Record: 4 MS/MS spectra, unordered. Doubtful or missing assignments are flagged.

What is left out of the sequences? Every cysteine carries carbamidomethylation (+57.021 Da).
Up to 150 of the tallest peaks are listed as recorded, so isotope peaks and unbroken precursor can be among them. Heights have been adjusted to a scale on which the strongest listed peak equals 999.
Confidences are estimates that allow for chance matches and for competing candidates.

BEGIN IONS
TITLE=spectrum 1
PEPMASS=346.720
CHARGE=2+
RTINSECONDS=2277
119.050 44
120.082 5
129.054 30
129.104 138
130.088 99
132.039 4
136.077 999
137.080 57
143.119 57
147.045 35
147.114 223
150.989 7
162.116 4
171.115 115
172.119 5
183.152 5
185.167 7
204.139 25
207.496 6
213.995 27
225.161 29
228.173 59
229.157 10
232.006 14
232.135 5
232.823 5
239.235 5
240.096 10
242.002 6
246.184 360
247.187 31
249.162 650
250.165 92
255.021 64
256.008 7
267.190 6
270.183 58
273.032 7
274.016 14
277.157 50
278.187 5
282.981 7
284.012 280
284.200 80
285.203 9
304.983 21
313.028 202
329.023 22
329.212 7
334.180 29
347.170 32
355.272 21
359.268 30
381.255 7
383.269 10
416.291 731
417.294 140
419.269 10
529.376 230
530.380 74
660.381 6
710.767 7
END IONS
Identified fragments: 129.104 y1-H2O, 130.088 y1-NH3, 136.077 imm. Y, 137.080 imm. Y isotope, 143.119 internal IG-CO, 147.114 y1, 171.115 internal IG, 172.119 internal IG isotope, 228.173 y2-H2O, 229.157 y2-NH3, 246.184 y2, 247.187 y2 isotope, 249.162 a2, 250.165 a2 isotope, 270.183 internal GIV, 277.157 b2, 284.200 internal IGI, 285.203 internal IGI isotope, 334.180 b3, 359.268 y3, 383.269 internal IGIV, 416.291 y4, 417.294 y4 isotope, 529.376 y5, 530.380 y5 isotope
Rank 1: YIGIVK 99%
Modified residues: none | Calculated mass: 691.4269 Da | Bond coverage: 5 of 5 | From protein: Heterogeneous nuclear ribonucleoprotein F (HNRNPF, P52597)

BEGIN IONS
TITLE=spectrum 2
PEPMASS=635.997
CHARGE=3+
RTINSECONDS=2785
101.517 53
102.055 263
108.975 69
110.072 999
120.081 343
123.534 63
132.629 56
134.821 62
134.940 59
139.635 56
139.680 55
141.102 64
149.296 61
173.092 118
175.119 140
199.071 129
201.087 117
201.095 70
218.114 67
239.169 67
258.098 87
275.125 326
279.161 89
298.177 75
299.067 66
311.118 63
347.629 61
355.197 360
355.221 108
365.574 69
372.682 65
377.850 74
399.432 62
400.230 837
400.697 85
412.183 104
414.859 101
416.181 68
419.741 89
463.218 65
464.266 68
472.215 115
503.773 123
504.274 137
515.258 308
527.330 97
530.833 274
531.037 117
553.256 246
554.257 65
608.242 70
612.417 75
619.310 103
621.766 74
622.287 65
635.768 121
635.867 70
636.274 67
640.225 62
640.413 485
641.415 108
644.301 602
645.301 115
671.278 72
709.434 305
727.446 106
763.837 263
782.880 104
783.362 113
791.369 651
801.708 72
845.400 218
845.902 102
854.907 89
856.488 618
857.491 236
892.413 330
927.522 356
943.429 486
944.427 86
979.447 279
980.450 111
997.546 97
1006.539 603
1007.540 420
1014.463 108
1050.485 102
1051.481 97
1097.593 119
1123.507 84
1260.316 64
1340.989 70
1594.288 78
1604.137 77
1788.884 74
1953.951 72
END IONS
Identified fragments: 102.055 imm. E, 120.081 imm. F, 173.092 internal EA-CO, 175.119 y1, 201.087 internal EA, 355.221 b7-H2O++, 400.230 y3, 419.741 b8-H2O++, 464.266 b9++, 515.258 y4, 527.330 b5, 612.417 a6, 640.413 b6, 641.415 b6 isotope, 644.301 y5, 645.301 y5 isotope, 709.434 b7-H2O, 727.446 b7, 791.369 y6, 856.488 b8, 857.491 b8 isotope, 892.413 y7, 927.522 b9, 979.447 y8, 980.450 y8 isotope, 1050.485 y9, 1051.481 y9 isotope, 1097.593 b11-H2O
Rank 1: RLVSALSEASTFEDPQR 99%
Modified residues: none | Calculated mass: 1904.9592 Da | Bond coverage: 11 of 16 | From protein: Sterile alpha motif domain-containing protein 11 (SAMD11, Q96NU1)

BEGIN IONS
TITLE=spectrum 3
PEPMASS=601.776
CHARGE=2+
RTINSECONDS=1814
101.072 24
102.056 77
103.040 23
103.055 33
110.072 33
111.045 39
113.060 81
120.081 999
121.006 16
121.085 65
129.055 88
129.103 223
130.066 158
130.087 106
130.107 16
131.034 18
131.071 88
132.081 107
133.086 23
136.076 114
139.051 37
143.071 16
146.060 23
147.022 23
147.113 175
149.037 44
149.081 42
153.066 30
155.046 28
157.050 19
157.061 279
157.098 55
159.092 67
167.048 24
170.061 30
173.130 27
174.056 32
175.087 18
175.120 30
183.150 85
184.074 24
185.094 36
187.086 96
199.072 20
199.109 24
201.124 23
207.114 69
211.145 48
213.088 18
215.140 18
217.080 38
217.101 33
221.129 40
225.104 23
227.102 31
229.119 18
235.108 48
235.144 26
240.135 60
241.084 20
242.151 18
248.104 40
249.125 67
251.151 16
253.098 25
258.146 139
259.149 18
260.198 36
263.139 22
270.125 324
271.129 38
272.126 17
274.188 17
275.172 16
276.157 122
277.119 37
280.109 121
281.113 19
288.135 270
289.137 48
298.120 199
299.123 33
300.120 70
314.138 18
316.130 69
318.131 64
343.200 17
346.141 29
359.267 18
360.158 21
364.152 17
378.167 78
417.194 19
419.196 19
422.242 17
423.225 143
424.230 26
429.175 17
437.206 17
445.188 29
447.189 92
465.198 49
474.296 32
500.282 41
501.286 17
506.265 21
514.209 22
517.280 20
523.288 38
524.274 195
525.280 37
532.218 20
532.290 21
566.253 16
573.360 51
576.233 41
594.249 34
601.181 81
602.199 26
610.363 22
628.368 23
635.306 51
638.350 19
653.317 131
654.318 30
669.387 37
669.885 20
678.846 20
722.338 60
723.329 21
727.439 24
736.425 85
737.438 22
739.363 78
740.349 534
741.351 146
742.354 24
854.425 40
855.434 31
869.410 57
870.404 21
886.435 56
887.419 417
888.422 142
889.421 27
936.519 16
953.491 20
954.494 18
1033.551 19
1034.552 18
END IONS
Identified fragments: 102.056 a1, 120.081 imm. F, 121.085 imm. F isotope, 129.103 y1-H2O, 130.087 y1-NH3, 130.107 y1-H2O isotope, 147.113 y1, 159.092 imm. W, 207.114 internal FS-CO, 221.129 internal TF-CO, 235.108 internal FS, 249.125 internal TF, 258.146 y2-H2O, 259.149 y2-H2O isotope, 276.157 y2, 277.119 internal FQ[Deamidated], 288.135 a2, 289.137 a2 isotope, 298.120 b2-H2O, 299.123 b2-H2O isotope, 300.120 internal SET-H2O, 316.130 b2, 318.131 internal SET, 346.141 internal FSE-H2O, 360.158 internal ETF-H2O, 364.152 internal FSE, 378.167 internal ETF, 423.225 y3, 424.230 y3 isotope, 445.188 b3-H2O, 465.198 internal FSET, 506.265 y4-H2O, 524.274 y4, 525.280 y4 isotope, 532.218 b4-H2O, 635.306 y5-H2O, 653.317 y5, 654.318 y5 isotope, 722.338 y6-H2O, 723.329 y6-NH3, 740.349 y6, 741.351 y6 isotope, 742.354 y6 2nd isotope, 869.410 y7-H2O, 887.419 y7, 888.422 y7 isotope, 889.421 y7 2nd isotope
Rank 1: EWFSETFQ[Deamidated]K 90%
Modified residues: deamidation on Q8 | Calculated mass: 1201.5292 Da | Bond coverage: 7 of 8 | From protein: Apolipoprotein C-I (APOC1, P02654)

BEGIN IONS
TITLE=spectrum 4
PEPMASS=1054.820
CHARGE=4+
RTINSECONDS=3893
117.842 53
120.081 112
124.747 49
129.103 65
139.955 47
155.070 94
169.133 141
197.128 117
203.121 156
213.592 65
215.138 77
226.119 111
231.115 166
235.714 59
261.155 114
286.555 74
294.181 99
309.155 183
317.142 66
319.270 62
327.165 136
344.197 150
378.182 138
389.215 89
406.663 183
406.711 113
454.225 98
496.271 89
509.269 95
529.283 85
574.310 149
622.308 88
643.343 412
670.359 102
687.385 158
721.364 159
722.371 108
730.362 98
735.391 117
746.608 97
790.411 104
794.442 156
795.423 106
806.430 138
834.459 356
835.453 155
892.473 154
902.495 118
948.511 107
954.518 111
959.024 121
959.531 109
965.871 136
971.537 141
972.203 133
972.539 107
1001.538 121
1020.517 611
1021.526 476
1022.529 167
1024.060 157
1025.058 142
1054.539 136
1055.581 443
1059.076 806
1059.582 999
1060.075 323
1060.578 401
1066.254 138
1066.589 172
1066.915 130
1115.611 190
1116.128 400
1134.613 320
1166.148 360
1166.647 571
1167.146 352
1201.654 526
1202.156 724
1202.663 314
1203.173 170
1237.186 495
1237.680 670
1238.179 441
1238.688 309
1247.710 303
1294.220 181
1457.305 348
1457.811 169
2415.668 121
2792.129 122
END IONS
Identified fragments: 120.081 imm. F, 129.103 y1-H2O, 169.133 internal PV-CO, 197.128 internal PV, 203.121 a2, 215.138 internal TL, 226.119 internal PQ, 231.115 b2, 261.155 y2, 309.155 internal PQT-H2O, 327.165 internal PQT, 344.197 internal FPV, 378.182 b3, 389.215 y3, 509.269 internal PVSPQ, 574.310 b5, 643.343 internal PVFLGE, 721.364 b6, 722.371 b6 isotope, 834.459 b7, 892.473 y7, 902.495 y15++, 959.024 y16++, 959.531 y16++ isotope, 971.537 y26+++, 1020.517 b9, 1021.526 b9 isotope, 1022.529 b9 2nd isotope, 1059.076 y18++, 1059.582 y18++ isotope, 1060.075 y18++ 2nd isotope, 1060.578 y18++ 3rd isotope, 1115.611 y19++, 1134.613 y9, 1166.148 y20++, 1166.647 y20++ isotope, 1167.146 y20++ 2nd isotope, 1201.654 y21++, 1202.156 y21++ isotope, 1202.663 y21++ 2nd isotope, 1203.173 y21++ 3rd isotope, 1237.186 y22++, 1237.680 y22++ isotope, 1238.179 y22++ 2nd isotope, 1238.688 y22++ 3rd isotope, 1247.710 y10
Rank 1: VMFPVFLGEPVSPQTLAATLAELDVTLQLLEDKFLQNK at M+1 65% / VMFPVFLGEPVSPQ[Deamidated]TLAATLAELDVTLQLLEDKFLQNK 25%
From protein: Glutathione S-transferase theta-1 (GSTT1, P30711)

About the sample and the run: The sample was sourced from Homo sapiens. Digestion of the proteins employed trypsin. The spectra were recorded with HCD fragmentation.